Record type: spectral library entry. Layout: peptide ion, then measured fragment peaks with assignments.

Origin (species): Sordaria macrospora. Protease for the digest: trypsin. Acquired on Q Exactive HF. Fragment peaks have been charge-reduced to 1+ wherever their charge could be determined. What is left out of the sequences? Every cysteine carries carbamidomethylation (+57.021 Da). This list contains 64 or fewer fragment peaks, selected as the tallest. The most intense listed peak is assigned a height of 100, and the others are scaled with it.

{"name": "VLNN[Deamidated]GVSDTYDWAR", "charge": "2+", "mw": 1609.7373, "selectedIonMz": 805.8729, "peakList": {"120.081": 9, "129.103": 9, "136.076": [7, "imm(Y)"], "147.113": 5, "155.081": 4, "159.092": [4, "imm(W)"], "173.128": 4, "175.120": [11, "y1"], "185.165": [41, "a2"], "199.180": 4, "201.123": 5, "212.104": 8, "213.160": [24, "b2"], "226.119": [5, "internal-GVS-H2O"], "228.133": [6, "internal-LN"], "244.130": [4, "internal-GVS"], "246.156": [7, "y2"], "270.073": 4, "272.123": [4, "internal-N[Deamidated]GV"], "272.172": 4, "287.098": [11, "internal-NN[Deamidated]G"], "323.136": 5, "325.187": 6, "327.204": [5, "b3"], "340.160": 5, "341.146": 14, "351.201": 4, "358.170": 6, "369.140": 14, "386.167": [4, "internal-NN[Deamidated]GV"], "432.235": [30, "y3"], "454.230": 5, "482.224": [5, "b5-NH3"], "547.264": [12, "y4"], "559.288": 5, "710.328": [12, "y5"], "780.387": 4, "811.373": [31, "y6"], "890.383": 4, "909.438": 6, "926.402": [25, "y7"], "995.411": 6, "1003.472": 8, "1013.432": [100, "y8"], "1022.507": 8, "1052.440": 4, "1102.530": 4, "1112.503": [18, "y9"], "1169.522": [39, "y10"], "1180.573": 5, "1222.575": 4, "1237.590": 4, "1238.559": 6, "1266.544": [4, "y11-H2O"], "1267.527": [4, "y11-NH3"], "1271.645": 8, "1284.549": [45, "y11"], "1334.654": 10, "1380.573": [13, "y12-H2O"], "1391.677": 4, "1398.590": [45, "y12"], "1545.694": 7, "1609.785": 32, "1611.830": 26}}
Estimated confidence: 0.99